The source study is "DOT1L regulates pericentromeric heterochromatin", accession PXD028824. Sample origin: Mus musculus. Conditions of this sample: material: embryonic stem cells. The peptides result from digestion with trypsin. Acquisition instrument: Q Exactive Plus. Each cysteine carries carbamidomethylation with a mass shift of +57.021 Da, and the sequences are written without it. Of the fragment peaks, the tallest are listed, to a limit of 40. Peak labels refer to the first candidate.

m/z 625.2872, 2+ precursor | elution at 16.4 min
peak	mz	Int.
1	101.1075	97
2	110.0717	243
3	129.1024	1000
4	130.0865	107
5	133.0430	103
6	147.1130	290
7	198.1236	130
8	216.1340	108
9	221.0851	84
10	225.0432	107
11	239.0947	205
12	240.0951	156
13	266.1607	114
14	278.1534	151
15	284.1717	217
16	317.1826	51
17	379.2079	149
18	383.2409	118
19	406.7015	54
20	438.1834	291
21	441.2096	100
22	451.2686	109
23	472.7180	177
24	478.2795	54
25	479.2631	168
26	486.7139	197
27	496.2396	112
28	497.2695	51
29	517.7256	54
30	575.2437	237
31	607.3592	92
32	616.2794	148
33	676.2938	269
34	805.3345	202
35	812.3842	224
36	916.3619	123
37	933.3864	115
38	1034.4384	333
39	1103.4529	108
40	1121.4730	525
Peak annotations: 147.1130 y1, 278.1534 y2, 438.1834 y3, 575.2437 y4, 676.2938 y5, 805.3345 y6, 933.3864 y7, 1034.4384 y8, 517.7256 y8^2, 1121.4730 y9, 216.1340 b2, 317.1826 b3, 812.3842 b7, 406.7015 b7^2, 486.7139 b8^2, 1103.4529 b9, 129.1024 y1-18, 130.0865 y1-17, 916.3619 y7-17, 198.1236 b2-18, 101.1075 a1, 616.2794 precursor-18^2, 110.0717 imm(H), 133.0430 imm(C(cam))
Candidate peptides: {"KSTQETHCMK": "99%"}
Elemental formula: C49H84N16O18S2; Calculated monoisotopic mass: 1248.5591 Da; Precursor mass error: +0.6 ppm; Bond coverage: 9 of 9; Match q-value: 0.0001; Protein match: E3 ubiquitin-protein ligase TRIM21 (Trim21, Q62191); Protein's organism: Mus musculus; Observed mass: 1248.560 Da; Order not fixed by the main ion series: none